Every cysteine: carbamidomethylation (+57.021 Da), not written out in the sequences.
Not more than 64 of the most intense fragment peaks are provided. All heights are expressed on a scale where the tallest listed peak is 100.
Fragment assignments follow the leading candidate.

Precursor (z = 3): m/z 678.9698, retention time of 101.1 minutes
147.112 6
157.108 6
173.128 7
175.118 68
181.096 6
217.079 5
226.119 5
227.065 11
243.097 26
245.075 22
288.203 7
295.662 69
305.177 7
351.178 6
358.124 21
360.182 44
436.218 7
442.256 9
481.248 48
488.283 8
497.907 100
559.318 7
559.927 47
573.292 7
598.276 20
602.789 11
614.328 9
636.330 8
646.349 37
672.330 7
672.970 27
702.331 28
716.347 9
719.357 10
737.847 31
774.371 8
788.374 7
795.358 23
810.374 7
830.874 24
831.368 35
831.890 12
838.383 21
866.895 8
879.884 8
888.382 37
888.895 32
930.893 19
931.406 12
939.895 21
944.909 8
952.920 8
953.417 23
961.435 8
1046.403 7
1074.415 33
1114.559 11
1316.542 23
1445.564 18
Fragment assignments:
ion	m/z
y1-H2O	157.108
y1	175.118
internal-ED-CO	217.079
internal-ED-H2O	227.065
b2	243.097
internal-ED	245.075
y4^2+	295.662
y5-H2O^2+	351.178
b3	358.124
y5^2+	360.182
y3-NH3	442.256
y7^2+	481.248
y13^3+	559.927
y4-NH3	573.292
y9^2+	602.789
y10-NH3^2+	672.330
parent-H2O^3+	672.970
y5-NH3	702.331
y5	719.357
y11-NH3^2+	737.847
y12-NH3^2+	795.358
y13-NH3^2+	830.874
y6-NH3	831.368
y14-NH3^2+	888.382
b15^2+	930.893
y15-NH3^2+	952.920
y15^2+	961.435
b9	1074.415
b11	1316.542
b12	1445.564
Likeliest peptide: (ac)-AEDADMRNELEEMQRR
Estimated confidence: confident, 99%
Close rivals: none in contention
Modified residues: acetylation on the N-terminus
Chemical formula: C79H131N27O32S2
Theoretical neutral mass: 2033.8895 Da
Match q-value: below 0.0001
Precursor neutral mass: 2033.888 Da
Order not fixed by the main ion series: A4-R7, N8-E9, L10-E11, M13-R15

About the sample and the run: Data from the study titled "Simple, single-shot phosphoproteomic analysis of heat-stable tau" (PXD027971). Organisms in this study: Macaca mulatta and Rattus norvegicus. The sample: material: dorsolateral prefrontal cortex; time: 7 years of age; age group: young; extract: heat-stable fraction, total lysate (unenriched). Digest: trypsin. MS used: Q Exactive.